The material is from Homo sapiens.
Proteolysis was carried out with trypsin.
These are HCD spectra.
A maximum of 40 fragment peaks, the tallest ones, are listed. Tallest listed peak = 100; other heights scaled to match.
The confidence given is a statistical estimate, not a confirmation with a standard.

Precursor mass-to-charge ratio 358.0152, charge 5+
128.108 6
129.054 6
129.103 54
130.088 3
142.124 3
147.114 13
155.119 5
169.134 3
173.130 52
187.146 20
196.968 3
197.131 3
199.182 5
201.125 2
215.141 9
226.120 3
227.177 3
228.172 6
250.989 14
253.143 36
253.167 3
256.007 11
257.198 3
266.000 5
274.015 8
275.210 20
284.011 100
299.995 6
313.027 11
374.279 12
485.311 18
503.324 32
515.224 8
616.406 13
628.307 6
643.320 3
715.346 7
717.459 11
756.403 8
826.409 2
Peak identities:
y1-H2O 129.103
y1-NH3 130.088
y1 147.114
a2 173.130
b2 201.125
y2-H2O 257.198
y2 275.210
y3 374.279
y4-H2O 485.311
y4 503.324
int RNED 515.224
y5 616.406
b6 715.346
y6 717.459
b7-NH3 826.409
Candidate: SIRNEDKILTIEVKK (prob. 0.99)
Chemical formula: C78H140N22O25 | Share of listed intensity explained: 47% | Backbone bonds with an ion: 8 of 14 | Organism: Homo sapiens | Order not fixed by the main ion series: S1-I2, R3-D6, K7-L9